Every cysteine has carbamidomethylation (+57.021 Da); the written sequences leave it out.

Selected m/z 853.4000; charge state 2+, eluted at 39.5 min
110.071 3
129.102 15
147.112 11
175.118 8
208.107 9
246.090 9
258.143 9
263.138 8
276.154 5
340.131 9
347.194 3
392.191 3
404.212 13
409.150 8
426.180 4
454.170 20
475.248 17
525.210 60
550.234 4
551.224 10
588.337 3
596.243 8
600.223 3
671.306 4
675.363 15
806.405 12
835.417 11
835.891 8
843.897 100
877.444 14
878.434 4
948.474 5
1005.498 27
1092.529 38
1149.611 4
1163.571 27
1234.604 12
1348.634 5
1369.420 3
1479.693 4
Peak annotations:
147.112 y1
276.154 y2
347.194 y3
404.212 y4
475.248 y5
588.337 y6
675.363 y7
806.405 y8
877.444 y9
948.474 y10
1005.498 y11
1092.529 y12
1163.571 y13
1234.604 y14
1348.634 y15
1479.693 y16
129.102 y1-H2O
258.143 y2-H2O
208.107 b2-H2O
340.131 b3-NH3
454.170 b4-NH3
525.210 b5-NH3
596.243 b6-NH3
843.897 p-H2O++
246.090 internal MN
Candidate sequences:
1. QPMNAASGAAMSLAGAEK at M+1 - 0.60
2. Q[Deamidated]PMNAASGAAMSLAGAEK - 0.25
Precursor neutral mass: 1704.785 Da (M+1 peak)

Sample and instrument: Organism(s): Homo sapiens. Proteins were subjected to digestion with trypsin. For these spectra the fragmentation method was HCD.